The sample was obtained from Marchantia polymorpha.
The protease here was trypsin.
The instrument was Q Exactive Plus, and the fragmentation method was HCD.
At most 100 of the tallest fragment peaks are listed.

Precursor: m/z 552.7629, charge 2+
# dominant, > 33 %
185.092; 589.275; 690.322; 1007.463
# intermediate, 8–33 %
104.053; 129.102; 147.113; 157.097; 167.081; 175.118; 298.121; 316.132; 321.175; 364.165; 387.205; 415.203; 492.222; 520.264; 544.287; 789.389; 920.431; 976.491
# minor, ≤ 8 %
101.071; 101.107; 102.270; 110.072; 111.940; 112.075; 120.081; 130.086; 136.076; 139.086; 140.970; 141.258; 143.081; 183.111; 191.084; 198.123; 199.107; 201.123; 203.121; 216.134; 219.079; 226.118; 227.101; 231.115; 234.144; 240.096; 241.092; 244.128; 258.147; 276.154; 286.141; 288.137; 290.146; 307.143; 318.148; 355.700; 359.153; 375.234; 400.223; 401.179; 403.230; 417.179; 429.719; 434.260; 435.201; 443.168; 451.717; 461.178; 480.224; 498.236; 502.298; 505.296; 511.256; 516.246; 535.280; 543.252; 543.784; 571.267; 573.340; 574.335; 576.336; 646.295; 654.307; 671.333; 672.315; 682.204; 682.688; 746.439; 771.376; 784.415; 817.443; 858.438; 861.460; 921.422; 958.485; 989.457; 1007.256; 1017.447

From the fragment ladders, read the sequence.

Precursor m/z 552.7629 at 2+ works out to 1103.511 Da neutral mass.

Take water plus a proton (19.018) as the start and read the y series from the C-terminus:
y1 147.113: +128.095 = K
y2 307.143: +160.030 = C(+57.02)
y3 364.165: +57.022 = G
y4 435.201: +71.036 = A
y5 492.222: +57.021 = G
y6 589.275: +97.053 = P
y7 690.322: +101.047 = T
y8 789.389: +99.067 = V
y9 920.431: +131.042 = M
y10 1007.463: +87.032 = S
Subtracting the last y ion from MH+: 97.06 = P

b-ion ladder, read starting at the N-terminus, from a single proton (1.007):
b2 185.092: +184.085 = a gap (could be P + S, in either order)
b3 316.132: +131.040 = M
b4 415.203: +99.071 = V
b5 516.246: +101.043 = T

The assignment is PSMVTPGAGC[Carbamidomethyl]K, and calculation gives its mass as 1103.510 Da.

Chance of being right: 99%
What each peak is: 147.113 = y1 +K, 307.143 = y2 +C[Carbamidomethyl], 364.165 = y3 +G, 435.201 = y4 +A, 492.222 = y5 +G, 589.275 = y6 +P, 690.322 = y7 +T, 789.389 = y8 +V, 920.431 = y9 +M, 1007.463 = y10 +S, 185.092 = b2 +PS, 316.132 = b3 +M, 415.203 = b4 +V, 516.246 = b5 +T, 129.102 = y1-18, 130.086 = y1-17, 672.315 = y7-18, 771.376 = y8-18, 451.717 = y9-18(2+), 989.457 = y10-18, 167.081 = b2-18, 298.121 = b3-18, 498.236 = b5-18, 157.097 = a2, 288.137 = a3, 387.205 = a4, 183.111 = internal VT-18, 191.084 = internal SM-28, 199.107 = internal TP, 201.123 = internal VT, 203.121 = internal MV-28, 219.079 = internal SM, 226.118 = internal PGA, 231.115 = internal MV, 318.148 = internal SMV, 443.168 = internal PGAGC[Carbamidomethyl], 101.107 = imm K, 104.053 = imm M